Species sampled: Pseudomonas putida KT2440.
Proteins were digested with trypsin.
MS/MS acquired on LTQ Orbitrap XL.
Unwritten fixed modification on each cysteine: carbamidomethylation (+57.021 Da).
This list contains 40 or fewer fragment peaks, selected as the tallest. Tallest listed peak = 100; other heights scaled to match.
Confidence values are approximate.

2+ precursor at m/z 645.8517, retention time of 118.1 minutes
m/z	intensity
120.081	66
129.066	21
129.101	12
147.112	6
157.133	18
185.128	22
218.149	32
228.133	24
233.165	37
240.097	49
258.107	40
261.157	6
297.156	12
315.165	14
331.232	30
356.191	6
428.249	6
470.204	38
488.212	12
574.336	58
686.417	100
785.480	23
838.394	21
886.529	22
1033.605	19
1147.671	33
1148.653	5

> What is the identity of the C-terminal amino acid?
That is lysine (K).

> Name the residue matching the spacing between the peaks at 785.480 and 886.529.
A residue mass of 101.048, that of threonine (T), matches the observed gap of 101.049.

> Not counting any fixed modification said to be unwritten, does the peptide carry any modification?
No, none to report.

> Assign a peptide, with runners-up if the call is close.
#1 EQFTVGGAAVIAK: 0.90

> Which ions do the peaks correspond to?
120.08 is immonium F; 129.07 is internal GA; 129.10 is y1-H2O; 147.11 is y1; 157.13 is internal IA-CO; 185.13 is internal IA; 218.15 is y2; 240.10 is b2-H2O; 258.11 is b2; 315.17 is internal TVGG; 331.23 is y3; 488.21 is b4-H2O; 686.42 is y8; 785.48 is y9; 886.53 is y10; 1033.61 is y11

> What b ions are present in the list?
b2.